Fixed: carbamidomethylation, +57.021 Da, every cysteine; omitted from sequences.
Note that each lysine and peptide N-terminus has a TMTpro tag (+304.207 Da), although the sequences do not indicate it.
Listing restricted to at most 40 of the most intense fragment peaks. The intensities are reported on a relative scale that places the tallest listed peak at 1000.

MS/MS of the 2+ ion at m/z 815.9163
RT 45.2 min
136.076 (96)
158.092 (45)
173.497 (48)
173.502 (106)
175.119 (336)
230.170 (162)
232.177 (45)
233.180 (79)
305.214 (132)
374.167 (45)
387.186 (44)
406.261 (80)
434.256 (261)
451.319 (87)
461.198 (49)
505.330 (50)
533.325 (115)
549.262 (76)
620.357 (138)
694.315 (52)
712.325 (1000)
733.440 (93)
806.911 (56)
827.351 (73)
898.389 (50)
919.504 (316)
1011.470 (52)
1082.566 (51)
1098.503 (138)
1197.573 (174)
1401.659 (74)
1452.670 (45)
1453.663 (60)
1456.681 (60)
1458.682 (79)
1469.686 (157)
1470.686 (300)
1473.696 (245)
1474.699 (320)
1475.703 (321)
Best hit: EVSLADYASSER (confident, 99%)
Modifications: only the fixed ones; Molecular formula: C63[13C]7H112N16[15N]2O26; Calculated mass: 1629.8171 Da; Protein's organism: Rattus norvegicus; Precursor neutral mass: 1629.818 Da
Explained peaks:
y1	175.12
y5	549.26
y6	712.33
y7	827.35
y8	898.39
y9	1011.47
y10	1098.50
y11	1197.57
b1	434.26
b2	533.33
b3	620.36
b4	733.44
b6	919.50
b7	1082.57
y1-NH3	158.09
y3-NH3	374.17
y4-NH3	461.20
y6-H2O	694.32
a1	406.26
a2	505.33
precursor-H2O²⁺	806.91
int SLAD	387.19
Imm-Y	136.08
whole tag	305.21

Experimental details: Sample organism: Rattus norvegicus. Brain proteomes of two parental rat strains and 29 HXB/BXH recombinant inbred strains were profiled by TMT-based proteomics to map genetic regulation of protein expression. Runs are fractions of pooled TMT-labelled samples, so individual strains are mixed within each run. enzyme=trypsin. These are HCD spectra acquired on Orbitrap Fusion.